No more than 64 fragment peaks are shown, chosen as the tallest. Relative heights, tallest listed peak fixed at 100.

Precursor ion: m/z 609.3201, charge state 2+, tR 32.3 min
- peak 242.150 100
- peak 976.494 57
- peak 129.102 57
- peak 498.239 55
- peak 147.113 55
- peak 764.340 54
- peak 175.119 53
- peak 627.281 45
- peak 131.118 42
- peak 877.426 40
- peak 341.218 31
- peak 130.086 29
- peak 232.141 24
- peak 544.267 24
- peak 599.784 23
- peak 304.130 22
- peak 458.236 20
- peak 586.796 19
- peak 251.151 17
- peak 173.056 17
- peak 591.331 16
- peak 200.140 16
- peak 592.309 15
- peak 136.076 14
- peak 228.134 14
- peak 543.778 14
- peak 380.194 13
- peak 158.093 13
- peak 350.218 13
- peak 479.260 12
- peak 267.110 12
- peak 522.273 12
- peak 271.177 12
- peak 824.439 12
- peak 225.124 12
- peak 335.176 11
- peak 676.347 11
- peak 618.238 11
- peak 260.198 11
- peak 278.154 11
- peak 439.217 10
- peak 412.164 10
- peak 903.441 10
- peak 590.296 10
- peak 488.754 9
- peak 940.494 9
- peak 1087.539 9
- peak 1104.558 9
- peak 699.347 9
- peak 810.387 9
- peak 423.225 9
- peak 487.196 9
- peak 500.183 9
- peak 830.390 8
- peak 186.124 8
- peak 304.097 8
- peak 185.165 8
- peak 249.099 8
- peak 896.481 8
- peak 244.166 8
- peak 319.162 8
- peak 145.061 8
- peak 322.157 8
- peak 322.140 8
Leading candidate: IQVLHEYGMK, 99%
Modifications: none
Calculated monoisotopic mass: 1216.6274 Da
Intensity explained: 61%
Bond coverage: 9 of 9
From protein: Interferon-inducible double-stranded RNA-dependent protein kinase activator A (PRKRA, O75569)
Observed mass: 1216.626 Da
Peaks accounted for: 147.113 = y1, 278.154 = y2, 335.176 = y3, 498.239 = y4, 627.281 = y5, 764.340 = y6, 877.426 = y7, 439.217 = y7²⁺, 976.494 = y8, 488.754 = y8²⁺, 1104.558 = y9, 242.150 = b2, 341.218 = b3, 940.494 = b8, 129.102 = y1-H2O, 130.086 = y1-NH3, 543.778 = y9-H2O²⁺, 544.267 = y9-NH3²⁺, 225.124 = b2-NH3, 200.140 = int. QV-CO, 228.134 = int. QV, 249.099 = int. HE-H2O, 251.151 = int. LH, 267.110 = int. HE, 350.218 = int. VLH, 380.194 = int. LHE, 479.260 = int. VLHE, 487.196 = int. HEYG, 136.076 = Imm-Y

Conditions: The origin of the sample is Homo sapiens. Fragmentation type: HCD.